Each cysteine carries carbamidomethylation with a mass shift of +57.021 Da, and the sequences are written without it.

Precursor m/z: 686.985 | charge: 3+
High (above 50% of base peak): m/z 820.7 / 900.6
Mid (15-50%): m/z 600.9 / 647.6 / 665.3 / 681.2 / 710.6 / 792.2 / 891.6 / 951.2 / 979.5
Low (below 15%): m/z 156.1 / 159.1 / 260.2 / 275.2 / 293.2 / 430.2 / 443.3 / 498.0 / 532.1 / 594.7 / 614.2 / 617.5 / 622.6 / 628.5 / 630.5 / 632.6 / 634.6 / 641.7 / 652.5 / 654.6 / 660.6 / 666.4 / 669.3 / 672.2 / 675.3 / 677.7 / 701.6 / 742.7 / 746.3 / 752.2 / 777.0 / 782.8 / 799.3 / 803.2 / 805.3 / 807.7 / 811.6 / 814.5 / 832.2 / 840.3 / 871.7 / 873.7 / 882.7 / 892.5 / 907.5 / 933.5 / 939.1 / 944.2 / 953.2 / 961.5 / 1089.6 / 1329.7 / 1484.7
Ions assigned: 156.1 y1 +H, 293.2 y2 +H, 430.2 y3 +H, 814.5 y6 +KQK, 961.5 y7 +F, 1089.6 y8 +Q, 630.5 y10++ +GL, 710.6 y11++ +C, 792.2 y12++ +Y, 820.7 y13++ +G, 900.6 y14++ +C, 600.9 y14+++, 951.2 y15++ +T, 634.6 y15+++, 979.5 y16++ +G, 159.1 b2 +TG, 260.2 b3 +T, 275.2 y2-H2O, 669.3 y5-NH3, 628.5 y15-H2O+++, 614.2 b11-H2O++, 1484.7 b13-NH3, 742.7 b13-H2O++ or b13-NH3++, 681.2 prec-H2O+++
What it could be:
* TGTCGYCGLQFKQKHHH (confident)
Elemental formula: C88H131N29O25S2; Theoretical neutral mass: 2057.9312 Da; Matched intensity: 62%; Cleavages seen: 13 of 16; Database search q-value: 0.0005; Organism: Pogona vitticeps; Precursor neutral mass: 2057.933 Da

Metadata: This one is from Pogona vitticeps. The sample was digested using trypsin. The peptides were measured on Orbitrap Fusion Lumos. Fragments were measured at unit resolution, so match them within 0.5 m/z.